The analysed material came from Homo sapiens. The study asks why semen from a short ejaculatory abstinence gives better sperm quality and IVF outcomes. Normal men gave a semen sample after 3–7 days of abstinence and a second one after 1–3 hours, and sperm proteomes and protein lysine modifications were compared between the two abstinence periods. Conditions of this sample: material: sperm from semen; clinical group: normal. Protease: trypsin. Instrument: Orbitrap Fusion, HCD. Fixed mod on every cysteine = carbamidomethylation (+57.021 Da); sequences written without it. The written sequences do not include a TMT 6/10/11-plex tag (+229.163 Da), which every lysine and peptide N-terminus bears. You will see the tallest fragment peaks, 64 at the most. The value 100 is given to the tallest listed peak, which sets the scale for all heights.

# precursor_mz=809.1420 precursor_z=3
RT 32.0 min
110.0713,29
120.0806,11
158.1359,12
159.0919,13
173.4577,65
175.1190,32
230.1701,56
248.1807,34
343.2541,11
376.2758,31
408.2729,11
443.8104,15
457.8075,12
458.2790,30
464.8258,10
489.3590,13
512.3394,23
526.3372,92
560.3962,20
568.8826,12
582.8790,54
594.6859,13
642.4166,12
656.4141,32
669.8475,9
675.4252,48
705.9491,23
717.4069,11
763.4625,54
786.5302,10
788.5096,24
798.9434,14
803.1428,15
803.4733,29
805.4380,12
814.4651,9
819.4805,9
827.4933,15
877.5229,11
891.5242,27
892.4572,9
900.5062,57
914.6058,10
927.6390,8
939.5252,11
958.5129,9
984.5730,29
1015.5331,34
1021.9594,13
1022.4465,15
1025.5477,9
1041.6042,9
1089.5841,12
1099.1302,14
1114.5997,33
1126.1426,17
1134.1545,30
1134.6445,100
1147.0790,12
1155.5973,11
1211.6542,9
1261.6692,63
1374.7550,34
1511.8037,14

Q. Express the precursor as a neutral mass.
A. (m/z − 1.00728) × 3 = 2424.404 Da.

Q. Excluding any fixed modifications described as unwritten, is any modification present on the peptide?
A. No, there is none to report.

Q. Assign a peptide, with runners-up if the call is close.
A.
* IDKVHLFVDQQWLAVR (near certain)

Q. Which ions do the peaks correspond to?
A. 110.0713 (imm. H); 120.0806 (imm. F); 159.0919 (imm. W); 175.1190 (y(1)); 230.1701 (intact tag); 343.2541 (b(1)); 408.2729 (b(3)++); 457.8075 (b(4)++); 458.2790 (b(2)); 526.3372 (b(5)++); 582.8790 (b(6)++); 656.4141 (b(7)++); 705.9491 (b(8)++); 763.4625 (b(9)++); 803.1428 (prec-H2O+++); 803.4733 (prec-NH3+++); 827.4933 (b(10)++); 891.5242 (b(11)++); 900.5062 (y(7)); 914.6058 (b(4)); 1015.5331 (y(8)); 1114.5997 (y(9)); 1261.6692 (y(10)); 1374.7550 (y(11)); 1511.8037 (y(12))

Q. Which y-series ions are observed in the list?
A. y1, y7, y8, y9, y10, y11 and y12.